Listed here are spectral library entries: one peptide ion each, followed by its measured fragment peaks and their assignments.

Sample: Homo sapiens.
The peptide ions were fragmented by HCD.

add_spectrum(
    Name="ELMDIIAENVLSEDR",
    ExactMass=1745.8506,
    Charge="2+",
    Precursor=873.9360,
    ms2=[(120.081, 21), (130.328, 3), (131.165, 4), (136.075, 14), (159.091, 4), (175.119, 17, "y_1"), (181.138, 4), (187.071, 4), (197.128, 3), (201.123, 21, "internal LS"), (215.139, 28, "a_2"), (229.118, 6, "internal DI"), (243.133, 38, "b_2"), (243.386, 5), (247.074, 19, "internal MD"), (290.145, 7, "y_2"), (329.835, 3), (356.164, 16, "b_3-H2O"), (358.163, 4), (360.157, 14, "internal LMD"), (425.185, 5), (443.197, 4), (471.187, 31, "b_4-H2O"), (489.200, 30, "b_4"), (506.220, 25, "y_4"), (557.263, 5), (574.288, 7, "a_5"), (584.267, 4), (602.285, 17, "b_5"), (619.305, 15, "y_5"), (645.414, 5), (715.370, 4, "b_6"), (718.372, 6, "y_6"), (734.243, 7), (832.413, 23, "y_7"), (961.454, 38, "y_8"), (1032.494, 99, "y_9"), (1090.527, 4), (1128.550, 5, "b_10"), (1145.579, 100, "y_10"), (1173.611, 5), (1258.670, 9, "y_11"), (1373.687, 31, "y_12"), (1504.728, 19, "y_13")]
)
Reliability: very strong

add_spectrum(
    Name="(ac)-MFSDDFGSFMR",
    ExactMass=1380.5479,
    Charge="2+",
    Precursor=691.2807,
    ms2=[(120.081, 100, "imm F"), (146.063, 7, "a_1"), (162.091, 3), (174.058, 5, "b_1"), (175.119, 11, "y_1"), (203.066, 1, "internal SD"), (207.113, 14, "internal FS-CO"), (217.098, 3, "internal FS-H2O"), (235.107, 12, "internal FS"), (274.118, 1, "internal FGS-H2O"), (289.132, 1, "y_2-NH3"), (292.129, 1, "internal FGS"), (306.159, 5, "y_2"), (318.093, 6, "internal SDD"), (321.126, 13, "b_2"), (332.124, 6, "internal FSD-H2O"), (350.134, 3, "internal FSD"), (408.158, 2, "b_3"), (419.158, 1), (447.152, 3), (453.228, 9, "y_3"), (465.161, 17, "internal FSDD"), (473.958, 2), (540.258, 9, "y_4"), (580.259, 1, "y_5-NH3"), (584.235, 1), (597.281, 40, "y_5"), (638.217, 2, "b_5"), (744.348, 36, "y_6"), (768.430, 2), (859.375, 26, "y_7"), (956.389, 3, "y_8-H2O"), (974.403, 35, "y_8"), (976.399, 5), (1043.422, 8, "y_9-H2O"), (1061.435, 47, "y_9"), (1071.408, 5), (1190.493, 1, "y_10-H2O"), (1208.501, 11, "y_10")]
)
Reliability: very strong